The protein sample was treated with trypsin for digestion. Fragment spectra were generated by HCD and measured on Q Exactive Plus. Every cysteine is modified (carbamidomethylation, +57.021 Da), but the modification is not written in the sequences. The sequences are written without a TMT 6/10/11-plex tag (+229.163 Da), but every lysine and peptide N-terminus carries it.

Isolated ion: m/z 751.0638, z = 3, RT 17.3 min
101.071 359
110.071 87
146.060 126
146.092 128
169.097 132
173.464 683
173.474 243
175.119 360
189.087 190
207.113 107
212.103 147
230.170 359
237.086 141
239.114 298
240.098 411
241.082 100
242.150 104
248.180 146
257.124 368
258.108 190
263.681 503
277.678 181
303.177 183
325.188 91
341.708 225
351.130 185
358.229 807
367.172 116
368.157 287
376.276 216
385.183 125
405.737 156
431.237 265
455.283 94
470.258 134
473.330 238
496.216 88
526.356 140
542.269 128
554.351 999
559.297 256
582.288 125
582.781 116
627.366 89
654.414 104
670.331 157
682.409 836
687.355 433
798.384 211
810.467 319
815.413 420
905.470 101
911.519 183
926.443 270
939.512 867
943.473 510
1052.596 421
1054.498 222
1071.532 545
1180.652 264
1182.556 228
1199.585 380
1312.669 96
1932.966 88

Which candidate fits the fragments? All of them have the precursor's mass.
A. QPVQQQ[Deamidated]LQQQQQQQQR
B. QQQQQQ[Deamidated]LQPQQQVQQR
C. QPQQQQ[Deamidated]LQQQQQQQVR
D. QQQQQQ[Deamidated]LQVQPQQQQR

A, sequence QPVQQQ[Deamidated]LQQQQQQQQR.

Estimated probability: 0.99
Fragment assignments: 101.071 -> Q immonium | 175.119 -> y1 | 230.170 -> cleaved tag | 242.150 -> internal LQ | 257.124 -> internal QQ | 258.108 -> internal QQ[Deamidated] | 303.177 -> y2 | 325.188 -> internal PVQ | 358.229 -> b1 | 385.183 -> internal QQQ | 431.237 -> y3 | 455.283 -> b2 | 526.356 -> a3 | 542.269 -> y4-NH3 | 554.351 -> b3 | 559.297 -> y4 | 582.288 -> internal PVQQQ[Deamidated] | 654.414 -> a4 | 670.331 -> y5-NH3 | 682.409 -> b4 | 687.355 -> y5 | 798.384 -> y6-NH3 | 810.467 -> b5 | 815.413 -> y6 | 911.519 -> a6 | 926.443 -> y7-NH3 | 939.512 -> b6 | 943.473 -> y7 | 1052.596 -> b7 | 1054.498 -> y8-NH3 | 1071.532 -> y8 | 1180.652 -> b8 | 1182.556 -> y9-NH3 | 1199.585 -> y9 | 1312.669 -> y10